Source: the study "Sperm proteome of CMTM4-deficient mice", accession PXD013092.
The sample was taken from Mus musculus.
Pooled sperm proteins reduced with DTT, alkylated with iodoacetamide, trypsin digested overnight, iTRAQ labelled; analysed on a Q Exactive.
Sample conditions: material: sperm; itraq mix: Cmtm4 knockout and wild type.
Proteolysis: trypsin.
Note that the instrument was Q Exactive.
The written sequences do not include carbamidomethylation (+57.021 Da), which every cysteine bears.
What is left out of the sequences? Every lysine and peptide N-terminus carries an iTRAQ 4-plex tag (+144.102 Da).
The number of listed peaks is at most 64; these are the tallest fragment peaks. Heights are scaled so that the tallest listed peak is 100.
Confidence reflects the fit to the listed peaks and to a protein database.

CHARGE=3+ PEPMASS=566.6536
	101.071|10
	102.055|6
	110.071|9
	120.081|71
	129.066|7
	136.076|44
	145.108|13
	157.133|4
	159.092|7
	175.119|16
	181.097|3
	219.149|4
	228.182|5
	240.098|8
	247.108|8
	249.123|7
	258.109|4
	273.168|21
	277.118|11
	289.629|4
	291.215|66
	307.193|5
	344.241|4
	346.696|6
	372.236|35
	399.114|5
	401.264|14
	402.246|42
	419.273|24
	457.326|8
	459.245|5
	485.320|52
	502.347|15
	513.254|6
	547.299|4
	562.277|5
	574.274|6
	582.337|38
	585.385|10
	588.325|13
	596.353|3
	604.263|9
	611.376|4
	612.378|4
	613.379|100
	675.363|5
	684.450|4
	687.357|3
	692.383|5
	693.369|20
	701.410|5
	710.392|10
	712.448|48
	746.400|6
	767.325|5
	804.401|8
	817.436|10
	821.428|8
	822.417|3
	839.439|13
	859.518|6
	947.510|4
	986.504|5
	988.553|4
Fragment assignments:
y1 +K: 291.215
y2 +Q: 419.273
y3 +Y: 582.337
y4 +Q: 710.392
y5 +E: 839.439
y6 +F: 986.504
b1 +Q: 273.168
b2 +V: 372.236
b3 +L: 485.320
b4 +Q: 613.379
b5 +V: 712.448
b6 +F: 859.518
b7 +E: 988.553
y2-H2O: 401.264
y2-NH3: 402.246
y4-H2O: 692.383
y4-NH3: 693.369
y5-H2O: 821.428
y5-NH3: 822.417
b4-NH3: 596.353
a2: 344.241
a3: 457.326
a4: 585.385
a5: 684.450
internal-EQ-H2O: 240.098
internal-FE-CO: 249.123
internal-EQ: 258.109
internal-FE: 277.118
Imm-Q: 101.071
Imm-E: 102.055
Imm-F: 120.081
Imm-Y: 136.076
intact tag: 145.108
Interpretation: QVLQVFEQYQK
P(correct): 0.99
Bonds covered: 10 of 10
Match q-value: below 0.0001
From protein: Sperm-associated antigen 6 (Spag6, Q9JLI7)
Neutral mass: 1696.939 Da